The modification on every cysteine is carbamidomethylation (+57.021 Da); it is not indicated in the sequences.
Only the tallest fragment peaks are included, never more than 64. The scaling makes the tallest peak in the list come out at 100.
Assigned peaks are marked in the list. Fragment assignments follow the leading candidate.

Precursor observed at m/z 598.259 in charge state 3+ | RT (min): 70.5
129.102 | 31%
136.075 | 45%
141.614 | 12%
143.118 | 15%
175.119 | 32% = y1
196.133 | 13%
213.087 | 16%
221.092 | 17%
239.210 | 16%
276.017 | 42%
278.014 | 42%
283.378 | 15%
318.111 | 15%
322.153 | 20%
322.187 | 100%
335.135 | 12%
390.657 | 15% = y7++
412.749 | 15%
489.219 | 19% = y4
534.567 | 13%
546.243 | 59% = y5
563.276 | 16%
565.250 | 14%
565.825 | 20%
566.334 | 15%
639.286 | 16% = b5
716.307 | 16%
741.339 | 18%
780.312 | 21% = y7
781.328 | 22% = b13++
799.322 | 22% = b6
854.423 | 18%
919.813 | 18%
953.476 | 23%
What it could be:
1. ELHQMCLTSM[Oxidation]GPCGR (confidence 99%)
Share of listed intensity explained: 26%
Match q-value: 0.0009
From protein: T-complex protein 1 subunit theta (CCT8, P47079)
Protein positions: 37-51
Organism: Saccharomyces cerevisiae
Precursor neutral mass: 1791.755 Da

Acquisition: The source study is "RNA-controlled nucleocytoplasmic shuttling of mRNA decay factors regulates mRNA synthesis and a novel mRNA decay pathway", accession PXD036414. Sample organism: Saccharomyces cerevisiae. The study asks how nucleocytoplasmic shuttling of the yeast mRNA decay factor Xrn1, imported by the karyopherin Kap120 through two nuclear localization sequences, controls mRNA synthesis and decay. Proteomics runs profile the interactome of FLAG-tagged Xrn1 purified from yeast. Experimental condition: treatment: anti-FLAG pull-down (bait Xrn1-FLAG); extract: SDS-PAGE in-gel tryptic digest. Digestion enzyme: trypsin. Instrument = Q Exactive; fragmentation = HCD.